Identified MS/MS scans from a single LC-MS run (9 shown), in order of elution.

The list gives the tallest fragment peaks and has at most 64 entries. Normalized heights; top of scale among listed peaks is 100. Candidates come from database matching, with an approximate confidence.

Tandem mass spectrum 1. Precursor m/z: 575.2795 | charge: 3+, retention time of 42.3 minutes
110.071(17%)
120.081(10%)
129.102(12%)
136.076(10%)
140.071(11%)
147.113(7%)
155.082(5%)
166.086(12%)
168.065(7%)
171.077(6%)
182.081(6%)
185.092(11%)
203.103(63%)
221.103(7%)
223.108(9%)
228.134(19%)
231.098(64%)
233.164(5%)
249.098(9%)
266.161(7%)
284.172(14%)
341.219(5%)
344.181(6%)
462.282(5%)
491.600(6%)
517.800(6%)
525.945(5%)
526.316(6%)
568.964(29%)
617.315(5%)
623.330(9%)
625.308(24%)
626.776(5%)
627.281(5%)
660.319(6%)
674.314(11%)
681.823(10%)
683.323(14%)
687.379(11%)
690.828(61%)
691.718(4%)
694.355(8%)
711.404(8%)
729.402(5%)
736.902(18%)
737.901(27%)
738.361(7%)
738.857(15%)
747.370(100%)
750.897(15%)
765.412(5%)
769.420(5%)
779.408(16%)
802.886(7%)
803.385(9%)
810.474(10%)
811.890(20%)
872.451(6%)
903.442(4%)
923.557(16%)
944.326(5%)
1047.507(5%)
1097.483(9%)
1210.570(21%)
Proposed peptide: TEIMNQREQFYHK
Estimated probability: 99%
PTMs: none | Monoisotopic mass: 1722.8148 Da | Source protein: Hydroxymethylglutaryl-CoA synthase, mitochondrial (HMGCS2, P54868) | Organism: Homo sapiens | Neutral mass: 1722.817 Da
Matched peaks:
110.071 H immonium
120.081 F immonium
129.102 y1-H2O
136.076 Y immonium
147.113 y1
203.103 a2
231.098 b2
266.161 y2-H2O
284.172 y2
344.181 b3
625.308 y9^2
681.823 y10-H2O^2
690.828 y10^2
738.361 y11-H2O^2
738.857 y11-NH3^2
747.370 y11^2
802.886 y12-H2O^2
803.385 y12-NH3^2
811.890 y12^2

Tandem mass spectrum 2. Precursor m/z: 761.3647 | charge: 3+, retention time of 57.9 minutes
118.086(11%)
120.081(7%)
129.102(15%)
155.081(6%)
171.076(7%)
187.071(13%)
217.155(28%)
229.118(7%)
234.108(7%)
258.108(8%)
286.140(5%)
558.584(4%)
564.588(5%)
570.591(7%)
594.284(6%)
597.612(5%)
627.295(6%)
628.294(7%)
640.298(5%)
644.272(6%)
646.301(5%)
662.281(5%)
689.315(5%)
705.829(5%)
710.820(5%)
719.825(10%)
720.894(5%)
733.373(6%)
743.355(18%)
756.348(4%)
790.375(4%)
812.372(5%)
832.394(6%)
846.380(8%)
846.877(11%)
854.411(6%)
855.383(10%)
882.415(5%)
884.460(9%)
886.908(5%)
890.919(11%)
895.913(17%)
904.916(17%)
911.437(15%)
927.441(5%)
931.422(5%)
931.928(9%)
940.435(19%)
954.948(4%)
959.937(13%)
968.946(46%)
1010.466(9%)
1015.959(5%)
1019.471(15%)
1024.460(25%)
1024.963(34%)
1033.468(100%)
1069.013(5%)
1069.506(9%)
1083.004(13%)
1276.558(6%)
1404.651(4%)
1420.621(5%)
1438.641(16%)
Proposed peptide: EDGTKMKGYSFGHPSSVAGEVV
Estimated probability: 90%
PTMs: none | Monoisotopic mass: 2281.0685 Da | Source protein: Carbamoyl-phosphate synthase [ammonia], mitochondrial (CPS1, P31327) | Organism: Homo sapiens | Neutral mass: 2281.072 Da
Matched peaks:
118.086 y1
120.081 F immonium
187.071 internal GE
217.155 y2
229.118 internal EV
258.108 internal AGE
286.140 internal GEV
644.272 b6-H2O
662.281 b6
710.820 b13-H2O^2
719.825 b13^2
790.375 b7
846.380 b16-H2O^2
846.877 b16-NH3^2
855.383 b16^2
895.913 b17-H2O^2
904.916 b17^2
931.422 b18-H2O^2
931.928 b18-NH3^2
940.435 b18^2
959.937 b19-H2O^2
968.946 b19^2
1010.466 b9
1024.460 b20-H2O^2
1024.963 b20-NH3^2
1033.468 b20^2
1083.004 b21^2
1420.621 b13-H2O
1438.641 b13

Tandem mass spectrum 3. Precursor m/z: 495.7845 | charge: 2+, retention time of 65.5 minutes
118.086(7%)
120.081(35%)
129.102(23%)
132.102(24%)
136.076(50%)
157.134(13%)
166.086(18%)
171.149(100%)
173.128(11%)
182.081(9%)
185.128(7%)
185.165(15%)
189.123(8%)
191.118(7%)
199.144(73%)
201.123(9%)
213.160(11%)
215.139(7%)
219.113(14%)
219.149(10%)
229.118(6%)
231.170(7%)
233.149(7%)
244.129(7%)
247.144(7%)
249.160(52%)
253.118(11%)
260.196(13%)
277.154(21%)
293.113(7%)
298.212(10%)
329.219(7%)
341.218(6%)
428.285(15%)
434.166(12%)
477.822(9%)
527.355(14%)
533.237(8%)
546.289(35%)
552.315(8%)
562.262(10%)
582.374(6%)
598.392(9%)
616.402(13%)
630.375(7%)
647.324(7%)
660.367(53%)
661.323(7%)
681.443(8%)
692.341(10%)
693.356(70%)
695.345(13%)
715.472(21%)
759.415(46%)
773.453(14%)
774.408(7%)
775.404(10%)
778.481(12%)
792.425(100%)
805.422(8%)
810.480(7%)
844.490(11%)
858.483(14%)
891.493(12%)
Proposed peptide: VVVFGNDKL
Estimated probability: 99%
PTMs: none | Monoisotopic mass: 989.5546 Da | Source protein: ATP synthase F(1) complex subunit alpha, mitochondrial (ATP5F1A, P25705) | Organism: Homo sapiens | Neutral mass: 989.554 Da
Matched peaks:
120.081 F immonium
132.102 y1
171.149 a2
199.144 b2
219.149 internal VF-CO
244.129 internal DK
247.144 internal VF
260.196 y2
298.212 b3
434.166 internal FGND
546.289 y5
693.356 y6
774.408 y7-H2O
775.404 y7-NH3
792.425 y7
891.493 y8

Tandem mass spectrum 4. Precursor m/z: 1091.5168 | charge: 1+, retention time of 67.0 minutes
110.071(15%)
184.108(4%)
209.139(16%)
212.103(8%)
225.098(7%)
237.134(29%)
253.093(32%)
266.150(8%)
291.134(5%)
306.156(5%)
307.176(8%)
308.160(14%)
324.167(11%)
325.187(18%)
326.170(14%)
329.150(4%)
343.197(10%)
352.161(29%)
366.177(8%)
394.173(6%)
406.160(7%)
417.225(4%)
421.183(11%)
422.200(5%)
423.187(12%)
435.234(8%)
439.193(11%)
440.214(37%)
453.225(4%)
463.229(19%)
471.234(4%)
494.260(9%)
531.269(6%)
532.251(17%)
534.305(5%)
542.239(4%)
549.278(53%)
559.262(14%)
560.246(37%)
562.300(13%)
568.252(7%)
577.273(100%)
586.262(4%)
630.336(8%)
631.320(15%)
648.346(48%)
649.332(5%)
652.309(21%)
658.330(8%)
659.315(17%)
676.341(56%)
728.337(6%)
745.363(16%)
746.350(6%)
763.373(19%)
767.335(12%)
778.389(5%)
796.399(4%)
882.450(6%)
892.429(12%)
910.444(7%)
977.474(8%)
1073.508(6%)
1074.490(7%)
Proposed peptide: NPIDHVSFY
Estimated probability: 99%
PTMs: none | Monoisotopic mass: 1090.5084 Da | Source protein: Deoxynucleoside triphosphate triphosphohydrolase SAMHD1 (SAMHD1, Q9Y3Z3) | Organism: Homo sapiens | Neutral mass: 1090.510 Da
Matched peaks:
110.071 H immonium
184.108 a2
209.139 internal HV-CO
212.103 b2
225.098 internal DH-CO
237.134 internal HV
253.093 internal DH
306.156 internal HVS-H2O
324.167 internal HVS
325.187 b3
326.170 internal PID
329.150 y2
352.161 internal DHV
366.177 internal IDH
422.200 b4-H2O
423.187 b4-NH3
439.193 internal DHVS
440.214 b4
463.229 internal PIDH
471.234 internal HVSF
549.278 a5
559.262 b5-H2O
560.246 b5-NH3
562.300 internal PIDHV
577.273 b5
648.346 a6
649.332 internal PIDHVS
652.309 y5
658.330 b6-H2O
659.315 b6-NH3
676.341 b6
745.363 b7-H2O
746.350 b7-NH3
763.373 b7
767.335 y6
882.450 a8
892.429 b8-H2O
910.444 b8
977.474 y8
1073.508 parent-H2O
1074.490 parent-NH3

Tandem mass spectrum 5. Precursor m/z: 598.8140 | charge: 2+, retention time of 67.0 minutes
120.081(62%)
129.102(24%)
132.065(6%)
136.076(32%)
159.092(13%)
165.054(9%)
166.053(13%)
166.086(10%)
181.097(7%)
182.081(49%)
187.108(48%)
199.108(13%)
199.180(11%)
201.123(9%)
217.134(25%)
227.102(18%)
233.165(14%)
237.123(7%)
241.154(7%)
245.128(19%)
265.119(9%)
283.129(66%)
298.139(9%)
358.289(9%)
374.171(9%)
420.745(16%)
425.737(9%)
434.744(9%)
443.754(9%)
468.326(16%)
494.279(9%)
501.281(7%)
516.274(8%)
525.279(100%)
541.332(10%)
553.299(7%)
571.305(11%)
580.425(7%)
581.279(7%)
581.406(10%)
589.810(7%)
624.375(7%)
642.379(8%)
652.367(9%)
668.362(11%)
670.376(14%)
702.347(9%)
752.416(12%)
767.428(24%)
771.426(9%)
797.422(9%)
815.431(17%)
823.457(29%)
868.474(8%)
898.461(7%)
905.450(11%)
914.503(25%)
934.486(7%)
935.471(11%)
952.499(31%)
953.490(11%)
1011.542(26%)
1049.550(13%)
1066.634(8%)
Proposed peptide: FPEAEKLVTY
Estimated probability: 99%
PTMs: none | Monoisotopic mass: 1195.6125 Da | Source protein: TBC1 domain family member 8 (TBC1D8, O95759) | Organism: Homo sapiens | Neutral mass: 1195.613 Da
Matched peaks:
120.081 F immonium
136.076 Y immonium
182.081 y1
199.108 internal PE-CO
201.123 internal VT
217.134 a2
227.102 internal PE
245.128 b2
265.119 y2-H2O
283.129 y2
298.139 internal PEA
374.171 b3
516.274 y9-H2O^2
525.279 y9^2
589.810 parent-H2O^2
668.362 internal PEAEKL
702.347 b6
752.416 y6
797.422 b7-H2O
815.431 b7
823.457 y7
914.503 b8
934.486 y8-H2O
935.471 y8-NH3
952.499 y8
1049.550 y9

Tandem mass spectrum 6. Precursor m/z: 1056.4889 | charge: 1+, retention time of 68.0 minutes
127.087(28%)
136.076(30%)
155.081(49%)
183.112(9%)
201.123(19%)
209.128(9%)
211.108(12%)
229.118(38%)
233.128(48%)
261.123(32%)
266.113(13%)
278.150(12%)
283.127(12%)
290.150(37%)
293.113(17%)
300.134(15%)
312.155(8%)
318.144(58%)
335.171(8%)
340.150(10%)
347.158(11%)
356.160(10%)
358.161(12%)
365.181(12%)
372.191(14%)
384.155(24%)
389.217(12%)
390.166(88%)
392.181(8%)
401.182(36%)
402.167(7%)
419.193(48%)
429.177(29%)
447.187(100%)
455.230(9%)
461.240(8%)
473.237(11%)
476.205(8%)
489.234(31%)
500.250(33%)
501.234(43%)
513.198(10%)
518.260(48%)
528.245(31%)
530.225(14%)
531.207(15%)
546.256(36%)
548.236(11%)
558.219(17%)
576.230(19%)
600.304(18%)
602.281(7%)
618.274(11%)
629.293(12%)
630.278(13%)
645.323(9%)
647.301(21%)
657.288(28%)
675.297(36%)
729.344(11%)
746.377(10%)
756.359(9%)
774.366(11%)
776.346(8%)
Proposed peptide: GPYEVEVTY
Estimated probability: 99%
PTMs: none | Monoisotopic mass: 1055.4811 Da | Source protein: Filamin-A (FLNA, P21333) | Organism: Homo sapiens | Neutral mass: 1055.482 Da
Matched peaks:
127.087 a2
136.076 Y immonium
155.081 b2
283.127 y2
290.150 a3
318.144 b3
340.150 internal EVE-H2O
358.161 internal EVE
390.166 internal PYE
392.181 internal YEV
419.193 a4
429.177 b4-H2O
447.187 b4
489.234 internal PYEV
518.260 a5
528.245 b5-H2O
546.256 b5
618.274 internal PYEVE
647.301 a6
657.288 b6-H2O
675.297 b6
756.359 b7-H2O
774.366 b7

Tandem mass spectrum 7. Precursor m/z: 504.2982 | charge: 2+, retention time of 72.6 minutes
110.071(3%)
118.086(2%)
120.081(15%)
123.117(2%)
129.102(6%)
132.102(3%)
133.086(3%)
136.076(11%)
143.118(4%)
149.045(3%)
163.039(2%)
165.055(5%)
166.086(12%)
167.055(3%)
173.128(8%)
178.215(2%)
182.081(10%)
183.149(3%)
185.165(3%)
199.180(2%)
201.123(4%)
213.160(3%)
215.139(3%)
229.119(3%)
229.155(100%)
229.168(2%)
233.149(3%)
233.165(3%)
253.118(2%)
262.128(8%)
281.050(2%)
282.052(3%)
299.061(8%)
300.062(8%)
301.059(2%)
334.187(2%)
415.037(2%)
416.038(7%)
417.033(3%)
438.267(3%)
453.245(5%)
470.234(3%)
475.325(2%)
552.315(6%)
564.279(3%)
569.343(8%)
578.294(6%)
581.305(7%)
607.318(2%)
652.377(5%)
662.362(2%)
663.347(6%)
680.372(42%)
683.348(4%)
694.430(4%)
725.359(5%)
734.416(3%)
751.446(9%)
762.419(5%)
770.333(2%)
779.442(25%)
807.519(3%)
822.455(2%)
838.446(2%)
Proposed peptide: VPLGGQQVPL
Estimated probability: 90%
PTMs: none | Monoisotopic mass: 1006.5811 Da | Source protein: Interferon-induced 35 kDa protein (IFI35, P80217) | Organism: Homo sapiens | Neutral mass: 1006.582 Da
Matched peaks:
132.102 y1
229.155 y2
453.245 internal QQVP
552.315 b6
581.305 internal PLGGQQ
652.377 a7
662.362 b7-H2O
663.347 b7-NH3
680.372 b7
751.446 a8
762.419 b8-NH3
779.442 b8

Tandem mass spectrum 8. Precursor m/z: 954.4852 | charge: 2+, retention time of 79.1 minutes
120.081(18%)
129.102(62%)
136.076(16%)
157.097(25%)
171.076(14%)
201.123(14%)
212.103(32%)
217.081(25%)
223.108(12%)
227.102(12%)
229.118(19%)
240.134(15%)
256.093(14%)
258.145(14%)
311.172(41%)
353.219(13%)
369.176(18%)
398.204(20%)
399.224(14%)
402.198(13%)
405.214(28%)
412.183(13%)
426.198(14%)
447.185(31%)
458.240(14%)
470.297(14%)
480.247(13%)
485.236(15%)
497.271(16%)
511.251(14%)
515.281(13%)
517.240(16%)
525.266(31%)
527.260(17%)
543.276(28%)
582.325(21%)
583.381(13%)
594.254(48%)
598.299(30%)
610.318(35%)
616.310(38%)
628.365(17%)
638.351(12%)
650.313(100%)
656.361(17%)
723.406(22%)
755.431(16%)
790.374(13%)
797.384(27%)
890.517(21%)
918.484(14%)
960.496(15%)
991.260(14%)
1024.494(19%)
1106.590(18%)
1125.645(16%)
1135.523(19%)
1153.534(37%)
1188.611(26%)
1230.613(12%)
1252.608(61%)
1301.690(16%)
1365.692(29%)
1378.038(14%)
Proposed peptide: GVEGSLIVEKIM(+15.99)QSSSEV
Estimated probability: 90%
PTMs: oxidation on M12 | Monoisotopic mass: 1906.9558 Da | Source protein: 60 kDa heat shock protein, mitochondrial (HSPD1, P10809) | Organism: Homo sapiens | Neutral mass: 1906.956 Da
Matched peaks:
129.102 a2
157.097 b2
229.118 y2-H2O
258.145 a3
412.183 b5-H2O
470.297 internal IVEK
515.281 a6
525.266 b6-H2O
543.276 b6
628.365 a7
638.351 b7-H2O
656.361 b7
755.431 b8
960.496 y9-CH4SO
1024.494 y9
1125.645 b11
1135.523 y10-H2O
1153.534 y10
1188.611 y11-CH4SO
1252.608 y11
1301.690 y12-CH4SO
1365.692 y12

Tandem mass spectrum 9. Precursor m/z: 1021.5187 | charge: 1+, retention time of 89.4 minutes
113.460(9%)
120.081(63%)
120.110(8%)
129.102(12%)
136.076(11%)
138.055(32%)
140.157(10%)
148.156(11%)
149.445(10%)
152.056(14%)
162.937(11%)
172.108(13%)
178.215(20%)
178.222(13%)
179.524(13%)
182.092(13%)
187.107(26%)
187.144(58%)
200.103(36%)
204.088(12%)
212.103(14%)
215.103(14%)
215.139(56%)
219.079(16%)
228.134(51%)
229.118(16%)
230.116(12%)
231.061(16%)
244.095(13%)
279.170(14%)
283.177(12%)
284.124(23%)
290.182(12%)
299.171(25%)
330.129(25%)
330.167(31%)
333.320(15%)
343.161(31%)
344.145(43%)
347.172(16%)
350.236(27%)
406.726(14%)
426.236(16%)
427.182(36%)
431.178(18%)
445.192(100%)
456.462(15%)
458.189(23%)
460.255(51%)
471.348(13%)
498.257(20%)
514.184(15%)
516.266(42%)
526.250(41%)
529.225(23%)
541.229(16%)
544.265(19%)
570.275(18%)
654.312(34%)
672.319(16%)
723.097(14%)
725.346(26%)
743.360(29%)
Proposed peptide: TLDDVQAFL
Estimated probability: 99%
PTMs: none | Monoisotopic mass: 1020.5128 Da | Source protein: Molybdenum cofactor sulfurase (MOCOS, Q96EN8) | Organism: Homo sapiens | Neutral mass: 1020.511 Da
Matched peaks:
120.081 F immonium
187.144 a2
215.139 b2
279.170 y2
299.171 internal VQA
330.129 internal DDV
330.167 b3
343.161 internal DVQ
344.145 internal LDD
347.172 internal QAF
427.182 b4-H2O
445.192 b4
458.189 internal DDVQ
460.255 y4-H2O
516.266 a5
526.250 b5-H2O
544.265 b5
654.312 b6-H2O
672.319 b6
725.346 b7-H2O
743.360 b7

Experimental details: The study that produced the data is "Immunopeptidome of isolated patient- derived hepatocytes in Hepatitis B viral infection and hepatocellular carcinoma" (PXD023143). Sample origin: Homo sapiens. Note that the peptides were measured with no protease digestion. Instrument = Orbitrap Fusion Lumos; fragmentation = HCD.